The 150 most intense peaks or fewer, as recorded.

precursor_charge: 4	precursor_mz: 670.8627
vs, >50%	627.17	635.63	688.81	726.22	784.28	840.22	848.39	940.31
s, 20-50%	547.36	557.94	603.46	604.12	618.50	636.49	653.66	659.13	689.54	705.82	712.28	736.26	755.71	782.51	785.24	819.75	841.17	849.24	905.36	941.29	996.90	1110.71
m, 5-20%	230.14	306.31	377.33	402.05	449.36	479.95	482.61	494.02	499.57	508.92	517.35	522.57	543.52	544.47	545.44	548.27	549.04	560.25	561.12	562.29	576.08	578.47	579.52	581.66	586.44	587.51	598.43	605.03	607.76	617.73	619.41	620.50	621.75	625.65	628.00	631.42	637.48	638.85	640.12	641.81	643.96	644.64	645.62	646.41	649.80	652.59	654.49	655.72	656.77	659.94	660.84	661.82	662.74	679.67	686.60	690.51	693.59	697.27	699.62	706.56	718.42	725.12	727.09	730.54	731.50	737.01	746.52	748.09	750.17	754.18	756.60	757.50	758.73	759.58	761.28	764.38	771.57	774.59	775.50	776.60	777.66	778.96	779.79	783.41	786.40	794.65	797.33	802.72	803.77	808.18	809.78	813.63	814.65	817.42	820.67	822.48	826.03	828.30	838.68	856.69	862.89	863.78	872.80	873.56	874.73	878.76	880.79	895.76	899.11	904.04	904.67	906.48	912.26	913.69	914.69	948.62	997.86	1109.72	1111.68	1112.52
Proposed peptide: SKDDQVTVIGAGVTLH(cam)EALAAAESLK
Match probability: 50%
Competing matches: SKDDQVTVIGAGVTLHE(cam)ALAAAESLK, probability 15%
What each peak is for the first candidate:
* 402.05 = y8++
* 494.02 = b9++
* 522.57 = b10++
* 547.36 = y5
* 548.27 = y5 M+1
* 557.94 = b11++
* 586.44 = b12++
* 618.50 = y6
* 619.41 = y6 M+1
* 627.17 = b18+++ or b13-H2O++
* 688.81 = b20+++
* 689.54 = y7
* 690.51 = y7 M+1
* 755.71 = y14++
* 774.59 = b7
* 784.28 = y15++
* 802.72 = y8
* 819.75 = y16++
* 840.22 = b16++
* 848.39 = y17++
* 873.56 = y9 or b8
* 904.67 = y18++ or b17++
* 940.31 = b18++
* 996.90 = b19++

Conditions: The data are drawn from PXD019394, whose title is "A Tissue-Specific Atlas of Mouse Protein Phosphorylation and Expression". The sample comes from Mus musculus. The sample: run type: fraction series; material: brain; extract: whole proteome, in-gel tryptic digest; fraction: 7. Proteins were subjected to digestion with trypsin. Fragmentation was carried out by CID, with LTQ Orbitrap as the instrument. Fragment masses are of low resolution, good to about 0.5 m/z.